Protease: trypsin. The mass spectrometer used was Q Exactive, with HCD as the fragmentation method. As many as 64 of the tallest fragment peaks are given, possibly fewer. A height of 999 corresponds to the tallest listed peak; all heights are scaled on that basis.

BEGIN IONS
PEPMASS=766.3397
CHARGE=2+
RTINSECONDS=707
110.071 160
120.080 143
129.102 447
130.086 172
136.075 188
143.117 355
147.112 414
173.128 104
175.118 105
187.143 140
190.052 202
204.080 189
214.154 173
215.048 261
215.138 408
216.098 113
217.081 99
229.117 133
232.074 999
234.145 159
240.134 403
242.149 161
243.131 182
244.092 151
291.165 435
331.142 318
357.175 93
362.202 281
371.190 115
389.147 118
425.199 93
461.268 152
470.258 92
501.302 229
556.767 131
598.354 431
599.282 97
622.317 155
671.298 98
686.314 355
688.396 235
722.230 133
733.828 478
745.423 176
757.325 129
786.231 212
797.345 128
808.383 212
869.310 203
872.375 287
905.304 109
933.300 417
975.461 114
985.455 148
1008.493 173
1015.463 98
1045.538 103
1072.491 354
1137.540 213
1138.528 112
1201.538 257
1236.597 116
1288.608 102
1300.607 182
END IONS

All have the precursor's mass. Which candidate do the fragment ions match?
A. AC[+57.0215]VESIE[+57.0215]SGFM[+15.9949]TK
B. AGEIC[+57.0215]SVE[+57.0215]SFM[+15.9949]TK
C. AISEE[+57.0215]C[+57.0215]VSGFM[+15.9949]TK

(A)

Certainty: 0.90
Annotation:
120.080	imm(F)
129.102	y1-H2O
130.086	y1-NH3
147.112	y1
204.080	a2
232.074	b2
331.142	b3
389.147	C[+57.0215]VE internal
599.282	y5
622.317	y6-CH4SO
686.314	y6
757.325	parent-H2O(2+)
808.383	y7-CH4SO
872.375	y7
985.455	y8
1008.493	y9-CH4SO
1072.491	y9
1137.540	y10-CH4SO
1201.538	y10
1236.597	y11-CH4SO
1300.607	y11